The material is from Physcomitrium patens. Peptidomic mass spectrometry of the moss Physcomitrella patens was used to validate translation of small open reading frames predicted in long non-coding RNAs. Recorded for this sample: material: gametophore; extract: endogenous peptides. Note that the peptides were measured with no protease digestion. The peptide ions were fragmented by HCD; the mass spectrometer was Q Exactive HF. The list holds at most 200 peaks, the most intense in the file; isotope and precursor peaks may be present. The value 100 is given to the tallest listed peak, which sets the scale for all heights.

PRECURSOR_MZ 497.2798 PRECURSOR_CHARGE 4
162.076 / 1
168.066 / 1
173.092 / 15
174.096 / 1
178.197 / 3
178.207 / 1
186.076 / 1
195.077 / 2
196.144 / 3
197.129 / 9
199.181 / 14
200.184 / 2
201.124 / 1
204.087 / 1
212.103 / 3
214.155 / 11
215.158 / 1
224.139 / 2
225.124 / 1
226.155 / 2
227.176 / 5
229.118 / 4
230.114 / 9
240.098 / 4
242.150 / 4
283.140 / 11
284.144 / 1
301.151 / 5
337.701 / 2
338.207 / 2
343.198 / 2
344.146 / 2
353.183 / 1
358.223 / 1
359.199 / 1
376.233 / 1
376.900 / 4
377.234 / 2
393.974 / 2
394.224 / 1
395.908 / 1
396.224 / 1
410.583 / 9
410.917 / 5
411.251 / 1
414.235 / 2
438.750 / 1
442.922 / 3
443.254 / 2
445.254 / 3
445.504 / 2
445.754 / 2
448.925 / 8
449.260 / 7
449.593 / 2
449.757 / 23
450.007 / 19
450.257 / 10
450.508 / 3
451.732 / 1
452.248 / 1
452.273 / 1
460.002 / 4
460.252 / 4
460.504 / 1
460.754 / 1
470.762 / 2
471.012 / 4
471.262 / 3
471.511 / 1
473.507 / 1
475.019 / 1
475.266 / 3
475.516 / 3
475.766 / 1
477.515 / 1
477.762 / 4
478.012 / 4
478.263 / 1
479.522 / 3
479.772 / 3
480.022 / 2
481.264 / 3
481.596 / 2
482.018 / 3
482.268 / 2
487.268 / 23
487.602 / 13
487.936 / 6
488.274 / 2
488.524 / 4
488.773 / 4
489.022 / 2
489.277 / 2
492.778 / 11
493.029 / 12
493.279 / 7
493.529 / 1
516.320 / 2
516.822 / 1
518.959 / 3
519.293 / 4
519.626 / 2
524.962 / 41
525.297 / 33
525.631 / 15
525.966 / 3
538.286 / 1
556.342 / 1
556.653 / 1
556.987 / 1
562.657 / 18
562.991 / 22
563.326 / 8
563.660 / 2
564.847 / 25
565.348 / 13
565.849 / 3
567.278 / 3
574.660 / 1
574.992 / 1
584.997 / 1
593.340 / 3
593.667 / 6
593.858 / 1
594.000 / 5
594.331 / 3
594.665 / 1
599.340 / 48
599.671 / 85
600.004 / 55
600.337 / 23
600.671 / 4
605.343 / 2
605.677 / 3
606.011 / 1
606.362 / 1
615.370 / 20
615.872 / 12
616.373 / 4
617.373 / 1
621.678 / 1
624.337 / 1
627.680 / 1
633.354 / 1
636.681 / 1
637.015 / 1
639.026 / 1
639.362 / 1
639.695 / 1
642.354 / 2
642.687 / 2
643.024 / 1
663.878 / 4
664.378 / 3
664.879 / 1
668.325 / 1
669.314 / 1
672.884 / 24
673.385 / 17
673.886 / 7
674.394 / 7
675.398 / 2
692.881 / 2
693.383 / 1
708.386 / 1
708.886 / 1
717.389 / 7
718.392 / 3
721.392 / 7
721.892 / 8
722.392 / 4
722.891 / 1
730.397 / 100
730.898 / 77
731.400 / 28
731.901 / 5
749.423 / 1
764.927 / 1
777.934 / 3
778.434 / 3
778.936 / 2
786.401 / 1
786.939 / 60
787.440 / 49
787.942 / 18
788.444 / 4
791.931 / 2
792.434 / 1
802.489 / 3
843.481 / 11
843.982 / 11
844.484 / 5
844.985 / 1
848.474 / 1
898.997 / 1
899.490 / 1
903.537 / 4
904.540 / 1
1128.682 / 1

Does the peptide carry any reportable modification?
Nope.

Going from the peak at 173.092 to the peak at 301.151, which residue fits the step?
Gap 128.059: glutamine (Q), residue mass 128.059.

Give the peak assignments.
337.701,y(7)^2+
802.489,y(8) +K
903.537,y(9) +T
452.273,y(9)^2+
516.320,y(10)^2+ +K
1128.682,y(11) +P
564.847,y(11)^2+
376.900,y(11)^3+
615.370,y(12)^2+ +T
410.583,y(12)^3+
672.884,y(13)^2+ +D
448.925,y(13)^3+
730.397,y(14)^2+ +D
487.268,y(14)^3+
786.939,y(15)^2+ +I
524.962,y(15)^3+
843.481,y(16)^2+ +I
562.657,y(16)^3+
605.343,y(17)^3+ +Q
639.026,y(18)^3+ +T
479.522,y(18)^4+
173.092,b(2) +AT
301.151,b(3) +Q
414.235,b(4) +I
749.423,b(14)^2+
899.490,b(17)^2+ +RSG
606.362,y(12)-18^2+
663.878,y(13)-18^2+
721.392,y(14)-18^2+
777.934,y(15)-18^2+
898.997,y(17)-17^2+
283.140,b(3)-18
396.224,b(4)-18
624.337,b(6)-18
492.778,parent-18^4+
493.029,parent-17^4+
199.181,int. II-28
201.124,int. ID-28
212.103,int. TQ-18
214.155,int. QI-28
226.155,int. PK
227.176,int. II
229.118,int. ID
230.114,int. TQ
242.150,int. QI
343.198,int. TQI
344.146,int. IDD
174.096,b(2) M+1
200.184,int. II-28 M+1
215.158,int. QI-28 M+1
284.144,b(3)-18 M+1
377.234,y(11)^3+ M+1
410.917,y(12)^3+ M+1
411.251,y(12)^3+ M+2
449.260,y(13)^3+ M+1
449.593,y(13)^3+ M+2
479.772,y(18)^4+ M+1
480.022,y(18)^4+ M+2
487.602,y(14)^3+ M+1
487.936,y(14)^3+ M+2
488.274,y(14)^3+ M+3
493.279,parent-17^4+ M+1
493.529,parent-17^4+ M+2
516.822,y(10)^2+ M+1
525.297,y(15)^3+ M+1
525.631,y(15)^3+ M+2
525.966,y(15)^3+ M+3
562.991,y(16)^3+ M+1
563.326,y(16)^3+ M+2
563.660,y(16)^3+ M+3
565.348,y(11)^2+ M+1
565.849,y(11)^2+ M+2
605.677,y(17)^3+ M+1
606.011,y(17)^3+ M+2
615.872,y(12)^2+ M+1
616.373,y(12)^2+ M+2
639.362,y(18)^3+ M+1
639.695,y(18)^3+ M+2
664.378,y(13)-18^2+ M+1
664.879,y(13)-18^2+ M+2
673.385,y(13)^2+ M+1
673.886,y(13)^2+ M+2
674.394,y(13)^2+ M+3
721.892,y(14)-18^2+ M+1
722.392,y(14)-18^2+ M+2
722.891,y(14)-18^2+ M+3
730.898,y(14)^2+ M+1
731.400,y(14)^2+ M+2
731.901,y(14)^2+ M+3
778.434,y(15)-18^2+ M+1
778.936,y(15)-18^2+ M+2
787.440,y(15)^2+ M+1
787.942,y(15)^2+ M+2
788.444,y(15)^2+ M+3
843.982,y(16)^2+ M+1
844.484,y(16)^2+ M+2
844.985,y(16)^2+ M+3
904.540,y(9) M+1

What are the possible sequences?
ATQIIDDTPKTKGKRSGLG 99%